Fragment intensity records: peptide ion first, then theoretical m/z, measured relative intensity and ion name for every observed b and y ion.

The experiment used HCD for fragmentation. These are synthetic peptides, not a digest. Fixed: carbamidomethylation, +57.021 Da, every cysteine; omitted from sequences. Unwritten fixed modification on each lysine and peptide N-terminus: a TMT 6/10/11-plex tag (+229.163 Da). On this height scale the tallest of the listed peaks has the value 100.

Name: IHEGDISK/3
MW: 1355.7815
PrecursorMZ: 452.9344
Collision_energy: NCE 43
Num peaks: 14
240.660 40 b2(2+)
305.182 20 b3(2+)
333.692 26 b4(2+)
343.254 99 b1
376.276 43 y1
391.206 30 b5(2+)
463.308 100 y2
480.313 63 b2
576.392 16 y3
609.356 5 b3
666.377 4 b4
691.419 4 y4
748.440 8 y5
781.404 19 b5

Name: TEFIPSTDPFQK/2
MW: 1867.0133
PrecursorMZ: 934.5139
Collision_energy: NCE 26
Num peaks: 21
331.218 6 b1
376.276 11 y1
460.260 15 b2
504.334 5 y2
574.811 2 y8(2+)
607.329 30 b3
720.413 88 b4
748.456 100 y4
817.466 2 b5
863.482 4 y5
904.498 2 b6
964.530 2 y6
1005.545 3 b7
1051.562 3 y7
1120.572 61 b8
1148.615 72 y8
1261.699 6 y9
1364.694 1 b10
1408.767 5 y10
1492.752 3 b11
1537.810 2 y11

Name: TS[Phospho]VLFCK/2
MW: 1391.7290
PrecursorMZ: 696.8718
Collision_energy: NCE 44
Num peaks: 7
331.218 66 b1
376.276 96 y1
498.216 8 b2
536.306 100 y2
683.375 86 y3
796.459 47 y4
895.527 15 y5

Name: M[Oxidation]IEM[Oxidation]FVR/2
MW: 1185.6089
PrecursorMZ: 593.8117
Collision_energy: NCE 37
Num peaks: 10
175.119 100 y1
274.187 7 y2
377.206 8 b1
421.256 9 y3
490.290 7 b2
568.291 5 y4
619.332 14 b3
766.368 10 b4
810.418 4 y6
913.436 7 b5

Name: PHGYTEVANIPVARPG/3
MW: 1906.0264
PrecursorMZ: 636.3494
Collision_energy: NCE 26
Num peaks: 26
173.092 4 y2
298.679 19 y6(2+)
329.193 2 y3
342.687 1 b4(2+)
355.221 1 y7(2+)
393.211 2 b5(2+)
400.230 3 y4
457.732 32 b6(2+)
464.282 2 b2
499.299 4 y5
507.266 29 b7(2+)
542.785 30 b8(2+)
596.352 100 y6
599.806 65 b9(2+)
656.348 21 b10(2+)
684.367 3 b4
709.436 5 y7
785.414 1 b5
823.478 10 y8
867.978 2 b14(2+)
894.516 6 y9
914.457 4 b6
1013.525 3 b7
1084.562 3 b8
1198.605 4 b9
1311.689 3 b10

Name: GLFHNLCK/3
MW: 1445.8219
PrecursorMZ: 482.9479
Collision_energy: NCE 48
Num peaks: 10
287.192 46 b1
342.705 6 b4(2+)
376.276 22 y1
399.727 5 b5(2+)
400.276 100 b2
536.306 23 y2
547.344 71 b3
649.390 5 y3
684.403 3 b4
763.433 2 y4

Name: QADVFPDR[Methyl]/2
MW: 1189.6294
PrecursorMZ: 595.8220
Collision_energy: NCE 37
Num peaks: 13
189.135 100 y1
304.162 1 y2
358.229 26 b1
401.214 9 y3
429.266 10 b2
544.293 76 b3
548.283 8 y4
643.361 41 b4
647.351 50 y5
790.430 38 b5
833.415 20 y7
887.482 1 b6
1002.509 26 b7

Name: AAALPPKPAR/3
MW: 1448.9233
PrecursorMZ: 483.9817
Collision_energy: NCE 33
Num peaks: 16
175.119 54 y1
246.156 3 y2
301.207 16 b1
343.209 19 y3
372.244 15 b2
399.263 6 y5(2+)
443.282 63 b3
447.790 91 y6(2+)
504.332 10 y7(2+)
539.850 12 y8(2+)
554.368 81 b7(2+)
556.366 100 b4
575.369 27 y9(2+)
638.413 49 b9(2+)
797.519 18 y5
894.572 36 y6

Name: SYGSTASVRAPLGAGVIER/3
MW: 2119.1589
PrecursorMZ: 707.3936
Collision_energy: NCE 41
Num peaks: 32
175.119 100 y1
304.162 9 y2
317.202 24 b1
417.246 7 y3
456.269 2 y9(2+)
480.266 9 b2
516.314 3 y4
537.287 11 b3
569.806 26 b9(2+)
573.336 10 y5
605.325 8 b10(2+)
619.372 4 y12(2+)
624.319 15 b4
644.373 7 y6
662.888 2 y13(2+)
698.407 6 y14(2+)
710.393 5 b12(2+)
725.367 24 b5
738.904 18 b13(2+)
748.931 5 y15(2+)
774.423 11 b14(2+)
792.447 3 y16(2+)
796.404 19 b6
802.933 64 b15(2+)
814.478 13 y8
820.958 10 y17(2+)
852.468 21 b16(2+)
883.436 24 b7
902.489 8 y18(2+)
909.010 4 b17(2+)
911.531 57 y9
973.531 11 b18(2+)

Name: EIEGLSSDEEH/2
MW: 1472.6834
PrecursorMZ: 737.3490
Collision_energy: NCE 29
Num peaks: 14
156.077 100 y1
285.119 20 y2
359.213 18 b1
414.162 10 y3
472.297 12 b2
601.339 14 b3
658.361 16 b4
703.253 7 y6
771.445 25 b5
858.477 13 b6
945.509 5 b7
1060.536 28 b8
1189.579 24 b9
1318.621 67 b10

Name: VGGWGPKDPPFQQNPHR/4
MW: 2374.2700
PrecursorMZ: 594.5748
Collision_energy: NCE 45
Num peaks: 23
137.082 1 y3(3+)
175.119 57 y1
205.119 5 y3(2+)
312.178 10 y2
329.239 16 b1
374.193 3 y9(3+)
386.260 25 b2
409.231 35 y3
443.282 44 b3
523.274 15 y4
570.850 14 b7(2+)
628.364 100 b8(2+)
629.361 37 b4
651.332 18 y5
676.890 4 b9(2+)
686.382 30 b5
779.391 14 y6
783.435 2 b6
926.459 10 y7
1023.512 8 y8
1032.557 3 b15(2+)
1120.565 4 y9
1255.720 2 b8

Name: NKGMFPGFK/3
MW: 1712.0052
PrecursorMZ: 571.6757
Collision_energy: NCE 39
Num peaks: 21
339.213 23 y4(2+)
344.213 10 b1
351.239 9 b2(2+)
376.276 38 y1
379.750 24 b3(2+)
445.270 84 b4(2+)
518.804 60 b5(2+)
523.344 17 y2
567.331 3 b6(2+)
580.366 40 y3
595.841 14 b7(2+)
669.376 9 b8(2+)
677.418 100 y4
685.407 7 y8(2+)
701.471 3 b2
758.492 9 b3
824.487 17 y5
889.533 12 b4
955.527 2 y6
1012.549 7 y7
1036.601 10 b5

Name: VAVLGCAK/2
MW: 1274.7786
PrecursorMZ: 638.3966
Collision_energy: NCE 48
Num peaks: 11
329.239 81 b1
376.276 20 y1
400.276 100 b2
447.313 11 y2
499.344 32 b3
607.344 5 y3
612.428 5 b4
664.365 11 y4
669.450 4 b5
777.449 8 y5
947.555 1 y7

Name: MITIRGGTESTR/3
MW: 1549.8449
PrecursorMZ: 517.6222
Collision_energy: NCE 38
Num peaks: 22
175.119 89 y1
276.167 10 y2
361.211 42 b1
363.199 53 y3
422.767 30 b5(2+)
432.220 8 y8(2+)
451.278 4 b6(2+)
474.295 57 b2
479.789 6 b7(2+)
488.762 11 y9(2+)
492.241 18 y4
530.313 25 b8(2+)
539.286 11 y10(2+)
575.342 90 b3
593.289 13 y5
594.834 96 b9(2+)
595.828 43 y11(2+)
638.350 43 b10(2+)
650.310 23 y6
688.427 13 b4
688.874 43 b11(2+)
707.332 100 y7